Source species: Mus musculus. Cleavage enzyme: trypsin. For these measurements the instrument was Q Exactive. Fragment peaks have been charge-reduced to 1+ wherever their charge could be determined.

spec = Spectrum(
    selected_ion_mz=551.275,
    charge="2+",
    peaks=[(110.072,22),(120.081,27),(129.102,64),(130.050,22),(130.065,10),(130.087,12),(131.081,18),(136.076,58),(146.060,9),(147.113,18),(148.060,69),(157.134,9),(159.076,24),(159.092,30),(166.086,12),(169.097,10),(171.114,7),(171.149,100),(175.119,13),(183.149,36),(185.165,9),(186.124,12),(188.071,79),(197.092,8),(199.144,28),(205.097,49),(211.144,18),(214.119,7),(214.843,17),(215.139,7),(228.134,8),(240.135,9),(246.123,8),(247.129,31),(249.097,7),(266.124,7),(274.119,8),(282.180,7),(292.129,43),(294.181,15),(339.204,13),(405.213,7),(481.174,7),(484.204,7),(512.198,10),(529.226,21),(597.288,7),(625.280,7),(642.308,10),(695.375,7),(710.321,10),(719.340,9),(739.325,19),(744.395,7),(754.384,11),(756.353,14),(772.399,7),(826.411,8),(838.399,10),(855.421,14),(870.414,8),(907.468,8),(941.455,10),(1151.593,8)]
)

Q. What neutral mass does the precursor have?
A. The m/z less the proton mass (1.00728), all multiplied by 2, is 1100.535 Da.

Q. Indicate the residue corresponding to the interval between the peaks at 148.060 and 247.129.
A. The spacing comes out at 99.069. That corresponds to valine (V), residue mass 99.068.

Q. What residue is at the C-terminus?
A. Glutamate [E].

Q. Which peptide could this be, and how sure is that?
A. LGEDNINVVE
Conf.: 99%

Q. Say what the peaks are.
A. 148.060 -> y1; 247.129 -> y2; 171.114 -> b2; 529.226 -> b5; 642.308 -> b6; 756.353 -> b7; 855.421 -> b8; 130.050 -> y1-H2O; 512.198 -> b5-NH3; 625.280 -> b6-NH3; 739.325 -> b7-NH3; 838.399 -> b8-NH3

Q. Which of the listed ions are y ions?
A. y1 and y2.